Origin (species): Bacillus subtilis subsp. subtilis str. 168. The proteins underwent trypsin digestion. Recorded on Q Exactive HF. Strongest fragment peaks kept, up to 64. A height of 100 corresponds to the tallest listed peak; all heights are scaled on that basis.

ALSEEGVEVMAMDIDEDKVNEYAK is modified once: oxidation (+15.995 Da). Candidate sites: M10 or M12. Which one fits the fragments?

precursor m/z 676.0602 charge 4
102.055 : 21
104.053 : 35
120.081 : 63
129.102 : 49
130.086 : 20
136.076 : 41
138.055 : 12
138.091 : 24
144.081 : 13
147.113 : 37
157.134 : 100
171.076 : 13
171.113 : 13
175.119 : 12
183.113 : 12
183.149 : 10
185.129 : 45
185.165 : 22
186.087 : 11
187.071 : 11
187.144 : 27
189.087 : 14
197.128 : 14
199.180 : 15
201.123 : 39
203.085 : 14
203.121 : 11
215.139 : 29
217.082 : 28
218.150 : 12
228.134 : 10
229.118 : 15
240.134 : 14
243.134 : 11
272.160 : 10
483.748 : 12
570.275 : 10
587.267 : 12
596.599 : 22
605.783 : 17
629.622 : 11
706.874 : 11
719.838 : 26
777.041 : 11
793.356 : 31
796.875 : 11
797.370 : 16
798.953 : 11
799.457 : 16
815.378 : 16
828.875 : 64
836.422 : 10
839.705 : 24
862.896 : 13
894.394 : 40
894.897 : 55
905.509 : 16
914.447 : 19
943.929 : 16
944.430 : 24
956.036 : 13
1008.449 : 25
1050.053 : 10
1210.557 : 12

The modified site is M12, giving ALSEEGVEVMAM[Oxidation]DIDEDKVNEYAK. The ion evidence from y13(2+) at 793.356 and y14(2+) at 828.875 matches a modified M12 and not a modification on M10.

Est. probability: 99%
Annotated peaks: y1 147.11, y2 218.15, y8(2+) 483.75, y10 1210.56, y10(2+) 605.78, y12(2+) 719.84, y13(2+) 793.36, y14(2+) 828.88, y15(2+) 894.39, y15(3+) 596.60, y16(2+) 943.93, y16(3+) 629.62, y17(2+) 1008.45, y22(3+) 839.71, b2 185.13, b3 272.16, b6 587.27, b8 815.38, b9 914.45, y1-H2O 129.10, y1-NH3 130.09, y2-NH3 201.12, y14-CH4SO(2+) 796.88, b8-H2O 797.37, a2 157.13, internal-EG 187.07, internal-SE-CO 189.09, internal-MA 203.09, internal-SE 217.08, internal-VE 229.12, immonium E 102.06, immonium M 104.05, immonium Y 136.08, y15(2+) iso1 894.90, y16(2+) iso1 944.43